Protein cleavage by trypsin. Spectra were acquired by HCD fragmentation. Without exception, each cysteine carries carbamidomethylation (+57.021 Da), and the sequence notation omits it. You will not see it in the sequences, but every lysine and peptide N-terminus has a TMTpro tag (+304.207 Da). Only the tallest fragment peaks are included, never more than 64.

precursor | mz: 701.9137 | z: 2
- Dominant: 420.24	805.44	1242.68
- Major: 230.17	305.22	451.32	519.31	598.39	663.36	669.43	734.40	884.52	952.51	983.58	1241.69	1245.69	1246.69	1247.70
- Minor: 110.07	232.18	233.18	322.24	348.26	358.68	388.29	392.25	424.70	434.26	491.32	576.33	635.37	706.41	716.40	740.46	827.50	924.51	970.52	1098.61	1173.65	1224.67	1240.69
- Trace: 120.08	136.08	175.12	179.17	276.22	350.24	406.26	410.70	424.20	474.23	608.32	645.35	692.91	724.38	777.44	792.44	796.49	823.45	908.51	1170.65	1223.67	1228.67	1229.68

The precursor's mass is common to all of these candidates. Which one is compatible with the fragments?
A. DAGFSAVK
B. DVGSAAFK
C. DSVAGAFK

Best fit: B

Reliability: 99%
Annotation: imm(F) = 120.08, whole tag = 305.22, a1 = 392.25, b1 = 420.24, y1 = 451.32, a2 = 491.32, b2 = 519.31, b3 = 576.33, y2 = 598.39, a4 = 635.37, b4-H2O = 645.35, b4 = 663.36, y3 = 669.43, prec-H2O++ = 692.91, a5 = 706.41, b5-H2O = 716.40, b5 = 734.40, y4 = 740.46, a6 = 777.44, b6 = 805.44, y5 = 827.50, y6 = 884.52, a7 = 924.51, b7 = 952.51, y7 = 983.58